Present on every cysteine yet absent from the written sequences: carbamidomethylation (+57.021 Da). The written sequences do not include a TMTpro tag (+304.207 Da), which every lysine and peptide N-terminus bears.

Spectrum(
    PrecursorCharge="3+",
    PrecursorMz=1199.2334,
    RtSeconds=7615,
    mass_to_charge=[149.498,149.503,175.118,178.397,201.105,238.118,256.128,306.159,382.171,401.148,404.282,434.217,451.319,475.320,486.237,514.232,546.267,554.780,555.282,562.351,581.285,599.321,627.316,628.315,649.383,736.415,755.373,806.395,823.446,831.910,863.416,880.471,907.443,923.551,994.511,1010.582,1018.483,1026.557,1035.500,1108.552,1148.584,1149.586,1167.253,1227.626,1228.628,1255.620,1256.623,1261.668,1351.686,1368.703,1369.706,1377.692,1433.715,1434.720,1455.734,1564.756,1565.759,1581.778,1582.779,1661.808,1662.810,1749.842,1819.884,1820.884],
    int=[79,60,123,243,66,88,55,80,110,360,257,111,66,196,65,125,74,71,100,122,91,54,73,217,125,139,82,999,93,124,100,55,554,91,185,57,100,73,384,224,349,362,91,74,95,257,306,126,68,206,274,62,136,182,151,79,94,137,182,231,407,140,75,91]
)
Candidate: VASSSSGNNFLSGS(+79.97)PASPMGDILQTPQFQMR
P(correct): 80%
Other contenders: VASSSSGNNFLSGSPAS(+79.97)PMGDILQTPQFQMR 15%
Measured neutral mass: 3594.678 Da
Peaks accounted for for the first candidate:
175.12 → y1+
238.12 → internal-PAS-H2O
256.13 → internal-PAS
306.16 → y2+
401.15 → internal-PMGD
404.28 → b1+
434.22 → y3+
475.32 → b2+
514.23 → internal-PMGDI
562.35 → b3+
581.29 → y4+
627.32 → internal-PMGDIL
649.38 → b4+
736.42 → b5+
806.40 → y6+
823.45 → b6+
880.47 → b7+
907.44 → y7+
994.51 → b8+
1018.48 → y8-NH3+
1035.50 → y8+
1108.55 → b9+
1148.58 → y9+
1149.59 → y9+ iso1
1227.63 → a10+
1228.63 → a10+ iso1
1255.62 → b10+
1256.62 → b10+ iso1
1261.67 → y10+
1351.69 → b11-NH3+
1368.70 → b11+
1369.71 → b11+ iso1
1433.72 → y12+
1434.72 → y12+ iso1
1455.73 → b12+
1564.76 → y13+
1565.76 → y13+ iso1
1581.78 → b14-H3PO4+
1582.78 → b14-H3PO4+ iso1
1661.81 → y14+
1662.81 → y14+ iso1
1819.88 → y16+
1820.88 → y16+ iso1

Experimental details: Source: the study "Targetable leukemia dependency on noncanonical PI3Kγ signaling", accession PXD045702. The biological source of the sample is Homo sapiens. The sample: extract: phosphopeptide enrichment (Fe-NTA). The peptides come from proteins digested with trypsin. Instrument = Orbitrap Fusion Lumos; fragmentation = HCD.